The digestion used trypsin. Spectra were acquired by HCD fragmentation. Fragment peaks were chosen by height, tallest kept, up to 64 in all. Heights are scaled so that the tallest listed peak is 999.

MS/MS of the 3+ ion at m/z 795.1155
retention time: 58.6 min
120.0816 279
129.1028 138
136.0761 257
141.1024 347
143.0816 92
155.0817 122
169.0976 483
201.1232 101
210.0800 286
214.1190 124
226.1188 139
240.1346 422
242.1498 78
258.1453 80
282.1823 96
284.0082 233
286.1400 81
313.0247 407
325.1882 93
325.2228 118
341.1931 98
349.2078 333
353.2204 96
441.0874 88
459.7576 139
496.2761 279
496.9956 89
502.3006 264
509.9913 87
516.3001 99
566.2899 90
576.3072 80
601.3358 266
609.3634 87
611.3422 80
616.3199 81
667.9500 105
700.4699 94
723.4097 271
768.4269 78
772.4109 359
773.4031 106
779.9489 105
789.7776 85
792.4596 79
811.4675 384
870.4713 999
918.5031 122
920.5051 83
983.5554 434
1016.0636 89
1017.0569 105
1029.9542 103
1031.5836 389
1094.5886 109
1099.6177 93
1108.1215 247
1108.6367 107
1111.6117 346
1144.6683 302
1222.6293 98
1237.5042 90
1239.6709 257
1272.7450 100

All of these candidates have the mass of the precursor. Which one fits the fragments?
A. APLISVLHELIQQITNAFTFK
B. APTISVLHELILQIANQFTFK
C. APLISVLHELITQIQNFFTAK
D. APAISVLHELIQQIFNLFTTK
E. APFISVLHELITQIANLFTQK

Option D: APAISVLHELIQQIFNLFTTK. The counts of b and y ions that match are 3 for A, 2 for B, 3 for C, 19 for D and 2 for E.

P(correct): 0.99
Explained peaks:
- 349.2078: y3
- 496.2761: y4
- 609.3634: y5
- 723.4097: y6
- 870.4713: y7
- 983.5554: y8
- 1111.6117: y9
- 1239.6709: y10
- 1016.0636: y17++
- 1108.1215: y19++
- 169.0976: b2
- 240.1346: b3
- 353.2204: b4
- 918.5031: b9
- 459.7576: b9++
- 1031.5836: b10
- 516.3001: b10++
- 1144.6683: b11
- 1272.7450: b12
- 129.1028: y1-H2O
- 1094.5886: y9-NH3
- 1222.6293: y10-NH3
- 611.3422: y10-H2O++
- 1099.6177: y19-NH3++
- 141.1024: a2
- 325.2228: a4
- 201.1232: int IS
- 242.1498: int IQ
- 282.1823: int PAI
- 120.0816: F immonium